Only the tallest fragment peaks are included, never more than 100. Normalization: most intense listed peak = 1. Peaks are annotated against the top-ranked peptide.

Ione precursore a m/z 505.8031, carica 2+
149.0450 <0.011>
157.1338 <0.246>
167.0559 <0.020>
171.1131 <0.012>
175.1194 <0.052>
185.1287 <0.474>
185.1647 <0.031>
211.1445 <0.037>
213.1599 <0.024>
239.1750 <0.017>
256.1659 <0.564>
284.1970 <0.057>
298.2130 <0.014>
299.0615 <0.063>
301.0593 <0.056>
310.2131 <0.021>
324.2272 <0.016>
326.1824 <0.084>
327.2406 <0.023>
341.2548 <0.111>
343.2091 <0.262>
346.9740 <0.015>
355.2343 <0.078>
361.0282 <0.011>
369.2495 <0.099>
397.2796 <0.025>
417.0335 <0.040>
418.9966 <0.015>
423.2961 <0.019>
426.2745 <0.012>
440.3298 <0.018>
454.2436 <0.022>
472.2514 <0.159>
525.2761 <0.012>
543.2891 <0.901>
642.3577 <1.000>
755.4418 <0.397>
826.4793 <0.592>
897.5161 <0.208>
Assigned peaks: 175.1194: y(1), 343.2091: y(3), 472.2514: y(4), 543.2891: y(5), 642.3577: y(6), 755.4418: y(7), 826.4793: y(8), 897.5161: y(9), 185.1287: b(2), 256.1659: b(3), 369.2495: b(4), 326.1824: y(3)-NH3, 454.2436: y(4)-H2O, 525.2761: y(5)-H2O, 157.1338: a(2), 341.2548: a(4), 171.1131: VA internal, 185.1647: LV-CO internal, 213.1599: LV internal, 284.1970: ALV internal, 355.2343: AALV internal
Sequence: LAALVAEPAR
Certainty: almost certain, 99%
Formula: C45H79N13O13
Mass error: -0.4 ppm
Matched intensity: 93%
Bond coverage: 8 of 9
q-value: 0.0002
Protein's organism: Trichoplusia ni
Measured neutral mass: 1009.592 Da

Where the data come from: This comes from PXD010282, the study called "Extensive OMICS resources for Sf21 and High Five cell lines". The study covers Spodoptera frugiperda and Trichoplusia ni. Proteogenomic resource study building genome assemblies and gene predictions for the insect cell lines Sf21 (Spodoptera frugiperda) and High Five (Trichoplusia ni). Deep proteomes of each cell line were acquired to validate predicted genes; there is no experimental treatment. Conditions of this sample: strain: High Five; material: cells; extract: tryptic peptides, high pH reversed-phase prefractionated; method: MaxQuant Andromeda peak list, HCD FTMS. Proteins were proteolysed with trypsin. The software merged each recognised isotope cluster into one peak at charge 1.